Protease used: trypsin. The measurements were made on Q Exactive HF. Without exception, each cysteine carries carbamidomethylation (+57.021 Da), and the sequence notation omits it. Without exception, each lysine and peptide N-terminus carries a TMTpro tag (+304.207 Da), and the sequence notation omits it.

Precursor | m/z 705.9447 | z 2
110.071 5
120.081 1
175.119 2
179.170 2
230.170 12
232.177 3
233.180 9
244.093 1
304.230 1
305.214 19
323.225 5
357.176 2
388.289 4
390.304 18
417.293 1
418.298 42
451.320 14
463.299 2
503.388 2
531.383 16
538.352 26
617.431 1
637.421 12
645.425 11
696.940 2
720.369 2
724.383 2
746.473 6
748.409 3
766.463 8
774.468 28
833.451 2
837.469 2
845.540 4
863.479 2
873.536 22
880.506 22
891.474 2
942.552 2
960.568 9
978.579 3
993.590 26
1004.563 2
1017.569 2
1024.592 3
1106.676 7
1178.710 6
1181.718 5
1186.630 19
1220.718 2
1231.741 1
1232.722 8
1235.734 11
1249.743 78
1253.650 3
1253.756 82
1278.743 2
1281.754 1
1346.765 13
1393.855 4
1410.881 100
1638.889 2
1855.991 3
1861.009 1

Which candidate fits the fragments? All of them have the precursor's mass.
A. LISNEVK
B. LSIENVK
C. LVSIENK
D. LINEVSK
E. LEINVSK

(D)

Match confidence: 0.90
Other candidates: IINEVSK, probability 0.10
Assignments for the leading candidate:
y1+: 451.32
y2+: 538.35
y3+: 637.42
y4+: 766.46
y5+: 880.51
y6+: 993.59
b1+: 418.30
b2+: 531.38
b3+: 645.43
b4+: 774.47
b5+: 873.54
b6+: 960.57
y5-NH3+: 863.48
b6-H2O+: 942.55
a1+: 390.30
a2+: 503.39
a3+: 617.43
a4+: 746.47
a5+: 845.54
precursor-H2O++: 696.94
precursor+: 1410.88
internal INE: 357.18
intact tag: 305.21